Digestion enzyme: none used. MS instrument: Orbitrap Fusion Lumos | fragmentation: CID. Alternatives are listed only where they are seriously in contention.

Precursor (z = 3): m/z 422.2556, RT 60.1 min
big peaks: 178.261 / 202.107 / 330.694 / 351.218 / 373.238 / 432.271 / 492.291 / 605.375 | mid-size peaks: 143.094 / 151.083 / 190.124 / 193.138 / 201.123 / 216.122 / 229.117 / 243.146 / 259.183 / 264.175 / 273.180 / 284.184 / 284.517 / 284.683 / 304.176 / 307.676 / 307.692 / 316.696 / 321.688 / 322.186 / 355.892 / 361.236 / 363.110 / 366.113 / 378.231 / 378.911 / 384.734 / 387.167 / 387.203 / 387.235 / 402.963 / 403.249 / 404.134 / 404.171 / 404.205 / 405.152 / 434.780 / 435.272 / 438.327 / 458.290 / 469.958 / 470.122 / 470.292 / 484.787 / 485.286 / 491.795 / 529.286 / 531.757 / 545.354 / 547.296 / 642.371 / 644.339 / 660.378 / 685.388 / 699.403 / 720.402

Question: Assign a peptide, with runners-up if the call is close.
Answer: RFKIDLGIFR
Certainty: 99%
Next best: none

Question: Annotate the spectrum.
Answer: 322.19: y2; 435.27: y3; 492.29: y4; 605.38: y5; 720.40: y6; 304.18: b2; 432.27: b3; 545.35: b4; 273.18: b4 2+; 660.38: b5; 330.69: b5 2+; 387.24: b6 2+; 264.18: b4-H2O 2+; 642.37: b5-H2O; 321.69: b5-H2O 2+; 378.23: b6-H2O 2+; 201.12: internal-ID-CO; 229.12: internal-ID

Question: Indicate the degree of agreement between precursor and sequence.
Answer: The expected m/z is 422.2557, making the error -0.2 ppm.

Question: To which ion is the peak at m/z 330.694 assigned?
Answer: mz=330.694; ion=b5 2+; description=the first 5 residues (RFKID), charge 2+

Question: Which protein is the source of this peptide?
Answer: SID1 transmembrane family member 1 (SIDT1, Q9NXL6), residues 652 to 661.